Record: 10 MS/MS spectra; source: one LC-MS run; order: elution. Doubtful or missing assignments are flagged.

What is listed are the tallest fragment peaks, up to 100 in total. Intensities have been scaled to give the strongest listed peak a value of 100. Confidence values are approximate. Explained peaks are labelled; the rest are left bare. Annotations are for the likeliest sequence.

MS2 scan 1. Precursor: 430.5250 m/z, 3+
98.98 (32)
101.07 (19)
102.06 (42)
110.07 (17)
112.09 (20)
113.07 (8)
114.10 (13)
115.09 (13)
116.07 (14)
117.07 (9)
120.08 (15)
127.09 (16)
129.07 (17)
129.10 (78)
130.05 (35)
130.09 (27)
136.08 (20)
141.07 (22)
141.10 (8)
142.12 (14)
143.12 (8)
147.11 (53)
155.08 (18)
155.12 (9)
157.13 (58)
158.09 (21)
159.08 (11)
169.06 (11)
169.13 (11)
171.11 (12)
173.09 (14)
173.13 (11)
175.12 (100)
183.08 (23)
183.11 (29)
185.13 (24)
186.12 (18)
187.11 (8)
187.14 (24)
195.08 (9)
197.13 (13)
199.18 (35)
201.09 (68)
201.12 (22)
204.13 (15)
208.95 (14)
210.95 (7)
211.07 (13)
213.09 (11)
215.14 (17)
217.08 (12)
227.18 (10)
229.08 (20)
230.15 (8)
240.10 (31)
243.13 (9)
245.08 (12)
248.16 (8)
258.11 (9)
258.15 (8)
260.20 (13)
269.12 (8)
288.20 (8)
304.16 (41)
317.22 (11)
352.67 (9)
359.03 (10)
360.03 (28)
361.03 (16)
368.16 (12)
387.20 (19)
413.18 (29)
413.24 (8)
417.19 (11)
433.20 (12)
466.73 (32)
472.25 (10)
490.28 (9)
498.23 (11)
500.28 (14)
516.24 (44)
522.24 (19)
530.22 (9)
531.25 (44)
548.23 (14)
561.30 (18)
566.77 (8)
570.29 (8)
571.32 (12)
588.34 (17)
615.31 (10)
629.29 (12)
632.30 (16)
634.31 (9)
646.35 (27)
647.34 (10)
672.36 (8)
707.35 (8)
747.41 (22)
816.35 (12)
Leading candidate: unidentified
Observed mass: 1288.553 Da

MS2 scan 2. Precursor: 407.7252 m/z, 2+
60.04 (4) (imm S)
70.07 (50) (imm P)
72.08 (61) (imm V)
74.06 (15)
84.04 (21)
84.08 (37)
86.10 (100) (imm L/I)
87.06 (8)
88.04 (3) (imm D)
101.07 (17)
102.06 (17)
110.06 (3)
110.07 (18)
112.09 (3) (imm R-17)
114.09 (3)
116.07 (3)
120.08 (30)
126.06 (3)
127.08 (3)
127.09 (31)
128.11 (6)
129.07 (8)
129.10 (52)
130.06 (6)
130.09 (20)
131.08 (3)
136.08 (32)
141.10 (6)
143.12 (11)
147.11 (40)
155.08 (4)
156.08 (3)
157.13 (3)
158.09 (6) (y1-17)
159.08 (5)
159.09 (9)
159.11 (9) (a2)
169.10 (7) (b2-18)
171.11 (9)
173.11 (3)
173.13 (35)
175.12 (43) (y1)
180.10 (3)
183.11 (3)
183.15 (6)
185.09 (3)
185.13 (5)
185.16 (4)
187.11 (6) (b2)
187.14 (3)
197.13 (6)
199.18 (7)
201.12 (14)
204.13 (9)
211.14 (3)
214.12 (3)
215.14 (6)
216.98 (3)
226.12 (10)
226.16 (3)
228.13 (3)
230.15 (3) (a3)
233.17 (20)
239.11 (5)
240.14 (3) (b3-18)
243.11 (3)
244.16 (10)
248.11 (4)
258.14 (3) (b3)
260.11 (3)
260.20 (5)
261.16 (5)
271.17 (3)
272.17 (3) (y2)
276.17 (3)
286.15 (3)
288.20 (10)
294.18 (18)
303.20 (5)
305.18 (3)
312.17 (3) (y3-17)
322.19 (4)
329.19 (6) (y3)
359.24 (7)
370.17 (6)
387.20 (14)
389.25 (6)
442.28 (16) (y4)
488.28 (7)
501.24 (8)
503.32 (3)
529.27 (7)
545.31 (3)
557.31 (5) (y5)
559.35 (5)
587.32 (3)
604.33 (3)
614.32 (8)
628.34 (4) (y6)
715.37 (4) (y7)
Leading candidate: VSADLGPR
Confidence in the match: 0.80
Other candidates: VSADLPGR (prob. 0.10)
Observed mass: 813.436 Da

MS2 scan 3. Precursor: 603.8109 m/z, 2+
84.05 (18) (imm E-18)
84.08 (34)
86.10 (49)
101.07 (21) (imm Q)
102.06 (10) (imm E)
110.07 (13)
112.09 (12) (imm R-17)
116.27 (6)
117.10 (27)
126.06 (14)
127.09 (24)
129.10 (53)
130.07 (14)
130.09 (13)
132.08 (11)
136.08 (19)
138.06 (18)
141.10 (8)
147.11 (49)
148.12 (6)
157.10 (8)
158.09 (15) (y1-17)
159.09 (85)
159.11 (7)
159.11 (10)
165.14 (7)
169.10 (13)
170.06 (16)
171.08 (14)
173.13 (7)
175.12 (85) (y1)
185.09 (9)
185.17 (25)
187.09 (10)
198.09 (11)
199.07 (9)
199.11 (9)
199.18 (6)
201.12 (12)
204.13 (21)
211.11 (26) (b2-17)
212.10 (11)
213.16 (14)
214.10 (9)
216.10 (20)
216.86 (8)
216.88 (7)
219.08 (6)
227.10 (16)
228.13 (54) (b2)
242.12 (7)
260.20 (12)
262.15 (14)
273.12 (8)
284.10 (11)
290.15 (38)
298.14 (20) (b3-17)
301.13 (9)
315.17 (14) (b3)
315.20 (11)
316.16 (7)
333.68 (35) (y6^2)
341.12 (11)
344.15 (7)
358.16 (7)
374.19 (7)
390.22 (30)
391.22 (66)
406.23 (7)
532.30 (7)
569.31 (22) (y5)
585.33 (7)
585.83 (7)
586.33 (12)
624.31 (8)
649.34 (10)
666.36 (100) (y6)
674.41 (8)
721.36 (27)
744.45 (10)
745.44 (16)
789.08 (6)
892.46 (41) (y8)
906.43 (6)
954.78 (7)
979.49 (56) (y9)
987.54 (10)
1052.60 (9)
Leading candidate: VQSPEPPAPER
Confidence in the match: 0.70
Other candidates: anything else (prob. 0.30)
Observed mass: 1205.607 Da

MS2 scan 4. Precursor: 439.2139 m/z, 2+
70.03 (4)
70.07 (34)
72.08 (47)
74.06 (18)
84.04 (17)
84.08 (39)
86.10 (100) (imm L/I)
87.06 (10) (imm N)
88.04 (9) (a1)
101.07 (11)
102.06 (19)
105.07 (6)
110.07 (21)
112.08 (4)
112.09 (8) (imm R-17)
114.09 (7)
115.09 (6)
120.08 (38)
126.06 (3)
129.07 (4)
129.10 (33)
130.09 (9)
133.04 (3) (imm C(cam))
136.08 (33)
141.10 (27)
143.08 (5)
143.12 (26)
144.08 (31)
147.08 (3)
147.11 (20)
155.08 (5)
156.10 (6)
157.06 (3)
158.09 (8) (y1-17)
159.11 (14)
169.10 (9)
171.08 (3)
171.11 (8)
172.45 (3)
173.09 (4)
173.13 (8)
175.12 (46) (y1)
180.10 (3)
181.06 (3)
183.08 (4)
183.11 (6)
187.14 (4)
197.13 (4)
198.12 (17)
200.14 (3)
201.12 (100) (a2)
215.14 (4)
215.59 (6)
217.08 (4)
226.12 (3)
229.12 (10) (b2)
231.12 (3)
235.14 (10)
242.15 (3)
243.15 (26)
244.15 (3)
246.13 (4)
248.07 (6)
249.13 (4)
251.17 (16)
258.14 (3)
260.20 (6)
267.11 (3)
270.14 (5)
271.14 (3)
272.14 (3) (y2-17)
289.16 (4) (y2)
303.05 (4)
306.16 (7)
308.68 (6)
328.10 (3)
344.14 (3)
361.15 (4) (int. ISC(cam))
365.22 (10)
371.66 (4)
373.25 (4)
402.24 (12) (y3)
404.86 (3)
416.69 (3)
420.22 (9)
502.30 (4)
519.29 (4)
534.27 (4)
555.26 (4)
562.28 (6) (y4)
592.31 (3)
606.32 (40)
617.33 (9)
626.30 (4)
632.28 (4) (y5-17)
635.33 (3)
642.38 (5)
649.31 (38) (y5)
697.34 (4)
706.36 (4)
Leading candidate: DISC(cam)LNR
Confidence in the match: 0.70
Other candidates: anything else (prob. 0.30)
Observed mass: 876.413 Da

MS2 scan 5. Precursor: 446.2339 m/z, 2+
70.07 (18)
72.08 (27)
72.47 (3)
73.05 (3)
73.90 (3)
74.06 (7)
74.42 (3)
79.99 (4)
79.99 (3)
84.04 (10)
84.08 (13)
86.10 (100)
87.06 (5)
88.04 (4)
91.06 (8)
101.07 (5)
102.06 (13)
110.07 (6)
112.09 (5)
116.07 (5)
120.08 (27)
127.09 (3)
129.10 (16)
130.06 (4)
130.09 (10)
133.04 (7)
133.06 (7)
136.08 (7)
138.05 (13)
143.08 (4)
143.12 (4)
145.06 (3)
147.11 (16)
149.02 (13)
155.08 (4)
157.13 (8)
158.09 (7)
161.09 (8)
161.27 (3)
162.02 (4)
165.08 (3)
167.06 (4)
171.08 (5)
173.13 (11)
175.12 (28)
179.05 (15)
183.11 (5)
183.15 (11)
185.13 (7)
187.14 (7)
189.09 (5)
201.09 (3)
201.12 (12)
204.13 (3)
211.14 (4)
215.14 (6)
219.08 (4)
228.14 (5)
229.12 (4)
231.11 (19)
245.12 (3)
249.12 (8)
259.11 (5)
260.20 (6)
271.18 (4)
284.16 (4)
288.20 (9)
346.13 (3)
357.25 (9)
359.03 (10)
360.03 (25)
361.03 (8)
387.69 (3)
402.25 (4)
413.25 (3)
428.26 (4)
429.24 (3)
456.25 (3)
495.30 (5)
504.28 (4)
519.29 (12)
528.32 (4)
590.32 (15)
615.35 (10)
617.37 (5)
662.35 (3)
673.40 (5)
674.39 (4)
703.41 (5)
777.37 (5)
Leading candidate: none found
Observed mass: 890.453 Da

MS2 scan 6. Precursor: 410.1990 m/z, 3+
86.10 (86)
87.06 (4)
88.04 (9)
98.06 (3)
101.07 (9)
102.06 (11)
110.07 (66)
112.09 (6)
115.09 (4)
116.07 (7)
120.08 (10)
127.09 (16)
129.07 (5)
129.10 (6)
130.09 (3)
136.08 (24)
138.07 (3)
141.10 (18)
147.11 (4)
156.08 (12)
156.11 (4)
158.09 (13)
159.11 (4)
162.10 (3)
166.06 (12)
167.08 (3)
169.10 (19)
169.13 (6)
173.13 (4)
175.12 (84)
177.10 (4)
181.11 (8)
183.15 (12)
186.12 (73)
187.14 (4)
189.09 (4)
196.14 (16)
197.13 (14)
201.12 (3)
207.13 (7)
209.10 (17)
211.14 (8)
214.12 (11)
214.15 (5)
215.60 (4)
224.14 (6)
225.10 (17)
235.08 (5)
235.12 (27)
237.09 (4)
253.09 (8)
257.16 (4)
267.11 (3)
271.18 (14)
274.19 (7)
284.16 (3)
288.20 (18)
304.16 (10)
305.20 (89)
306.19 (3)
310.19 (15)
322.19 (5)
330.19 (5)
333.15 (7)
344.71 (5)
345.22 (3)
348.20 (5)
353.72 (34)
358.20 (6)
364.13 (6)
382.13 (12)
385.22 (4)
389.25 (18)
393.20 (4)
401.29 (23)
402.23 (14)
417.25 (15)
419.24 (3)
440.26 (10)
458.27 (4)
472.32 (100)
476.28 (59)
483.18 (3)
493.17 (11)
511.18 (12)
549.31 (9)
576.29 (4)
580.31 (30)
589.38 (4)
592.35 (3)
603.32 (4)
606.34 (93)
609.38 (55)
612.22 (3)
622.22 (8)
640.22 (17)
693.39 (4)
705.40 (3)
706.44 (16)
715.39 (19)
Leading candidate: no confident match
Observed mass: 1227.575 Da

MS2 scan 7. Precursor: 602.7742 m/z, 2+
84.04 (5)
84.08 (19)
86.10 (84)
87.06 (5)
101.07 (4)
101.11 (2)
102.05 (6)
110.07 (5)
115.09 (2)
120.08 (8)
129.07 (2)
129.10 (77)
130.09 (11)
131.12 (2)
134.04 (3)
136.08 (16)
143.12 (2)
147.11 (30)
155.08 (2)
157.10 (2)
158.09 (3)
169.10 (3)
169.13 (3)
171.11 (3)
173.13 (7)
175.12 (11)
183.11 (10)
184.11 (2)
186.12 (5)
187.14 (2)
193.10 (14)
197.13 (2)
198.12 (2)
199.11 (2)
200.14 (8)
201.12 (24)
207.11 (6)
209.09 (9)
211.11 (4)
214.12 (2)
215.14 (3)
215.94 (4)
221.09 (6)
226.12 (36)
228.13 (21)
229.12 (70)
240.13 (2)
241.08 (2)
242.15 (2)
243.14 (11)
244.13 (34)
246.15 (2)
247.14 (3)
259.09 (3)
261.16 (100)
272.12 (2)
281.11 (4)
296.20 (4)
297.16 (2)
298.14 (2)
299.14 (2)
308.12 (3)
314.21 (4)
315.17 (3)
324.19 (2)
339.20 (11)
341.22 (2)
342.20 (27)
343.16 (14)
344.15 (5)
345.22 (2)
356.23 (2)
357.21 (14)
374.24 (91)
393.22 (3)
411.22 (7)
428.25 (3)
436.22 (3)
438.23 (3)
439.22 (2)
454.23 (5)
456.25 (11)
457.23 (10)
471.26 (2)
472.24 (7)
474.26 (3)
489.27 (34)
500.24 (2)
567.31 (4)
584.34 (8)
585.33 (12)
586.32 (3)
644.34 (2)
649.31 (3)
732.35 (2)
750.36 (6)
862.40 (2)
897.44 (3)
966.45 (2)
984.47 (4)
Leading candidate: unknown
Observed mass: 1203.534 Da

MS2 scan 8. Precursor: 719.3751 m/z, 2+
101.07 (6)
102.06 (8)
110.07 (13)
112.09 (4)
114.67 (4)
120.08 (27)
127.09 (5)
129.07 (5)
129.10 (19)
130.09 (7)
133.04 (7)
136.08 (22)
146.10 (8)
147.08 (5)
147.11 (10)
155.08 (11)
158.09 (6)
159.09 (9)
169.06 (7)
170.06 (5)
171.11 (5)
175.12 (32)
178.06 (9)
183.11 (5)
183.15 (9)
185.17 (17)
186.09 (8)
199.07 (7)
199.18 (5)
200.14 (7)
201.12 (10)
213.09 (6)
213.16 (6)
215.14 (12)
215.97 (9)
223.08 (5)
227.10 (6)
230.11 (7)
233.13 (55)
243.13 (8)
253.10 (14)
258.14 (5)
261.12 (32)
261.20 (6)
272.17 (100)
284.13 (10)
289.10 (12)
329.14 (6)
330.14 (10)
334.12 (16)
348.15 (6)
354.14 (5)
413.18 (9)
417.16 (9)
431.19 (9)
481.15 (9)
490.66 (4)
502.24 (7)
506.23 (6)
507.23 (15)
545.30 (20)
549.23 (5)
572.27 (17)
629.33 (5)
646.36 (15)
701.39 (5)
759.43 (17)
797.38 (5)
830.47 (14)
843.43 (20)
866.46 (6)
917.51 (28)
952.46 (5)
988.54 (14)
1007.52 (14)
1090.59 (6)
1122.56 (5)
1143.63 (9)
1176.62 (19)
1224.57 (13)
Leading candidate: no peptide assigned
Observed mass: 1436.736 Da

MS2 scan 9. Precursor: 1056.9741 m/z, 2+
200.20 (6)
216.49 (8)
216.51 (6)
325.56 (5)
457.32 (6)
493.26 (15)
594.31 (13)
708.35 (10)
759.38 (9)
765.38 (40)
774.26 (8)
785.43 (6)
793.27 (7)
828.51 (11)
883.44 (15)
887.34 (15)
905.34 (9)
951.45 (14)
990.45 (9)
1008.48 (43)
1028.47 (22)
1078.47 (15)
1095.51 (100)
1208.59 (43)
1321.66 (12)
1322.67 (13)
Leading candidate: unknown
Observed mass: 2111.934 Da

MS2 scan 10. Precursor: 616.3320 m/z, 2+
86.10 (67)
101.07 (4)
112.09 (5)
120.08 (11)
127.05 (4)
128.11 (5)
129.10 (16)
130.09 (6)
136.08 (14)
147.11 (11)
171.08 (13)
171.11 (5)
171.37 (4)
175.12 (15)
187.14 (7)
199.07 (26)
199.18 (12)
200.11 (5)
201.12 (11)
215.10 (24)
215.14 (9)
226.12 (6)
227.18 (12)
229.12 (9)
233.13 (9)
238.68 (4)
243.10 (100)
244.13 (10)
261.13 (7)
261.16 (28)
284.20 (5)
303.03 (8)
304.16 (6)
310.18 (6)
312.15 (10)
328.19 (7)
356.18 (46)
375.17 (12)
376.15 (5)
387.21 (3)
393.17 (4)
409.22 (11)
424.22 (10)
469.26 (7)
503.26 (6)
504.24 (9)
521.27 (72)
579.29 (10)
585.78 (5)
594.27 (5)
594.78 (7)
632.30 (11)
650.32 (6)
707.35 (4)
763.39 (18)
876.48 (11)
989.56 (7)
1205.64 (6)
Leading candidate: unidentified
Observed mass: 1230.649 Da

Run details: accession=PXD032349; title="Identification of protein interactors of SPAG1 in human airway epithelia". Source species: Homo sapiens. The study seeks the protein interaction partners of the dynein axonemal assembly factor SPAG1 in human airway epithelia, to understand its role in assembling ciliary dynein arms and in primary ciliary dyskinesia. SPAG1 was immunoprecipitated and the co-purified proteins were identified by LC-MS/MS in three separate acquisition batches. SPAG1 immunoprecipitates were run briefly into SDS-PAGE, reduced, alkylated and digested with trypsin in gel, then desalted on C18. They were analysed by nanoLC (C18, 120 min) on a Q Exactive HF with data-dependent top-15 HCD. enzyme=trypsin. The mass spectrometer used was Q Exactive HF, with HCD as the fragmentation method.